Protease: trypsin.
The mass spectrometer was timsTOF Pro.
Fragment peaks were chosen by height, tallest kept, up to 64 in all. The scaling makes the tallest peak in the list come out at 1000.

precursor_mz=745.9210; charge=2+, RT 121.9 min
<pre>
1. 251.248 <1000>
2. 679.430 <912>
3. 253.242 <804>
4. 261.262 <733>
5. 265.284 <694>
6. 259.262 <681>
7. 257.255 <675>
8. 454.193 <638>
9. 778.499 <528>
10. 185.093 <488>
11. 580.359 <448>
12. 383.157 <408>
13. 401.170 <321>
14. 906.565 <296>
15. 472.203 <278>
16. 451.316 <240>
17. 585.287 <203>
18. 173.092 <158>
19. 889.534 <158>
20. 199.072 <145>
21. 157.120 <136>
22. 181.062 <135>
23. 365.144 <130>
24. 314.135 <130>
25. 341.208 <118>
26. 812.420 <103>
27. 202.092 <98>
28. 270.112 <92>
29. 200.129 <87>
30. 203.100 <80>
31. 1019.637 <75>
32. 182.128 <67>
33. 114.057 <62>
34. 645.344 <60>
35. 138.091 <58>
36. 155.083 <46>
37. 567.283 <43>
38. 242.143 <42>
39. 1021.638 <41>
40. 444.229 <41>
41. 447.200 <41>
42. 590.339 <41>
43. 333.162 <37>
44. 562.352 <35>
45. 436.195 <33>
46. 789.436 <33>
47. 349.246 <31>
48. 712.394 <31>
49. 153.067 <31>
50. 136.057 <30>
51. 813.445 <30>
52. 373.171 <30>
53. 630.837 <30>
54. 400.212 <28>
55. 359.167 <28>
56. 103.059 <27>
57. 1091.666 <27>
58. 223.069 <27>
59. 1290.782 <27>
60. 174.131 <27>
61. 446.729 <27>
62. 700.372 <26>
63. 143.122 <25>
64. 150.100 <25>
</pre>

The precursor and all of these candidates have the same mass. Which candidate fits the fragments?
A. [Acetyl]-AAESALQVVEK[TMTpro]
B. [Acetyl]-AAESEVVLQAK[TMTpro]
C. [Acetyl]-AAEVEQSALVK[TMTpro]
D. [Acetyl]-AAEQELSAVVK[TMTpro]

Candidate A, [Acetyl]-AAESALQVVEK[TMTpro]. Matches (b and y ions) = 13 for A, 5 for B, 4 for C and 4 for D.

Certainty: very high, 99%
Fragment ions:
y3	679.43
b5-H2O	454.19
y4	778.50
b2	185.09
y2	580.36
b4-H2O	383.16
b4	401.17
y5	906.57
b5	472.20
y1	451.32
b6	585.29
y5-NH3	889.53
b3	314.14
b8	812.42
y6	1019.64
b1	114.06
b6-H2O	567.28
y2-H2O	562.35
a4	373.17